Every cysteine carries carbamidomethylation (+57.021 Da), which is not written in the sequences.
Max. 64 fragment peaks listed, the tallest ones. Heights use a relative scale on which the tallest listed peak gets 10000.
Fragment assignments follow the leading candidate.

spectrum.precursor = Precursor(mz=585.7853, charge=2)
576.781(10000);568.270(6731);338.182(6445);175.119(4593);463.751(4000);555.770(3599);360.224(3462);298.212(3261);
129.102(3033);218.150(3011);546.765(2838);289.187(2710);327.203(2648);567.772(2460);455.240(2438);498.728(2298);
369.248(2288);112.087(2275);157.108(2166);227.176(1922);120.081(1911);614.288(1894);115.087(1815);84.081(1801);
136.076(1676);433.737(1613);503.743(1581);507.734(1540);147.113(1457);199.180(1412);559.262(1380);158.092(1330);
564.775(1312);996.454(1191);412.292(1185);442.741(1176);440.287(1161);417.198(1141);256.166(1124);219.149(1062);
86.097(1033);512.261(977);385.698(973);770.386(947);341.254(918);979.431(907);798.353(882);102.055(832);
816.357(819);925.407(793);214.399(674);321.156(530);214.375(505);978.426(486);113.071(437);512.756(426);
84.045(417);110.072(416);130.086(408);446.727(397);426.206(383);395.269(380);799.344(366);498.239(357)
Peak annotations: 175.119 = y(1), 338.182 = y(2), 614.288 = y(4), 770.386 = y(5), 385.698 = y(5)^2, 463.751 = y(6)^2, 417.198 = b(6)^2, 996.454 = b(7), 498.728 = b(7)^2, 157.108 = y(1)-H2O, 158.092 = y(1)-NH3, 321.156 = y(2)-NH3, 455.240 = y(6)-NH3^2, 512.261 = y(7)-H2O^2, 512.756 = y(7)-NH3^2, 816.357 = b(6)-NH3, 979.431 = b(7)-NH3, 102.055 = a(1), 576.781 = prec-H2O^2, 84.045 = imm E-H2O, 112.087 = imm R-NH3, 120.081 = imm F, 136.076 = imm Y
Candidates, best first:
#1 EDRRFEYR (prob. 98%)
Modifications: none
Matched intensity: 43%
Protein match: Dermatopontin (DPMN_014567, A0A9D4N9X5)
Position in protein: 162-169
Residues the ladder does not order: E1-D2, F5-E6

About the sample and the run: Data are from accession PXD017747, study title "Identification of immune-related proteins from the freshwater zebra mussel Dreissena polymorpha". organism=Dreissena polymorpha. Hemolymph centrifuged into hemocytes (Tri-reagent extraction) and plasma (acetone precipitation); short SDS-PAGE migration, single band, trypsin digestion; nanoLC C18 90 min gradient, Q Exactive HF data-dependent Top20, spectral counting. The proteins were cleaved with trypsin. These spectra were measured on Q Exactive HF.